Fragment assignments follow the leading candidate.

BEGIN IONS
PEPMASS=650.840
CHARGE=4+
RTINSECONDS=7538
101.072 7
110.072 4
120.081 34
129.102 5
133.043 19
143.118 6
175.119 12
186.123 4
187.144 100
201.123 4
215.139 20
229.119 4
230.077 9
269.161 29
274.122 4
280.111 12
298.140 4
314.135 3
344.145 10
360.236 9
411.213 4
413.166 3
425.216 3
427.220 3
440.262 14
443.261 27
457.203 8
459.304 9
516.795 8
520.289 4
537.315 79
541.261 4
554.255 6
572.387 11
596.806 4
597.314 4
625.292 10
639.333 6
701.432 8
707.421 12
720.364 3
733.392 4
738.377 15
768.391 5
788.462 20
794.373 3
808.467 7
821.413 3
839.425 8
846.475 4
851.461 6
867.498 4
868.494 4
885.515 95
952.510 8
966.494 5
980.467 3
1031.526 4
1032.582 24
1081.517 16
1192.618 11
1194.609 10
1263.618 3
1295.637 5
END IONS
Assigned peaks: 110.072 -> imm H; 120.081 -> imm F; 133.043 -> imm C(cam); 175.119 -> y1; 186.123 -> int. GK; 187.144 -> a2; 201.123 -> int. LD-CO; 215.139 -> b2; 229.119 -> int. LD; 274.122 -> int. LC[Carbamidomethyl]; 314.135 -> int. PSE; 344.145 -> int. LDD; 360.236 -> y3; 411.213 -> b8-H2O++; 425.216 -> int. TSVH; 427.220 -> int. PSEI; 443.261 -> y8++; 459.304 -> y4; 516.795 -> y9++; 572.387 -> y5; 596.806 -> y10++; 701.432 -> y6; 768.391 -> b7; 788.462 -> y7; 821.413 -> b8-H2O; 839.425 -> b8; 867.498 -> y8-H2O; 868.494 -> y8-NH3; 885.515 -> y8; 952.510 -> b9; 1032.582 -> y9; 1192.618 -> y10; 1295.637 -> b12
Top candidate: TLTSVHEAILDDLC[Carbamidomethyl]FPSEIVGKR
How sure: firm
Calculated monoisotopic mass: 2599.3316 Da
Explained intensity: 62%
From protein: 40S ribosomal protein S7 (DPMN_084510, A0A9D3YB52)
Measured neutral mass: 2599.331 Da

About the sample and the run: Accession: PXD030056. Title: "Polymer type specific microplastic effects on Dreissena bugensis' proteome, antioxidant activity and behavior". The sample originates from Dreissena rostriformis bugensis. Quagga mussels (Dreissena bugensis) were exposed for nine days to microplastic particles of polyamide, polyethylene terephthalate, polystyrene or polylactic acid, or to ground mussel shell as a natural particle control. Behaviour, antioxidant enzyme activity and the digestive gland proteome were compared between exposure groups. Sample conditions: material: digestive gland. Digestion protease: trypsin. Spectra were acquired on Q Exactive HF-X.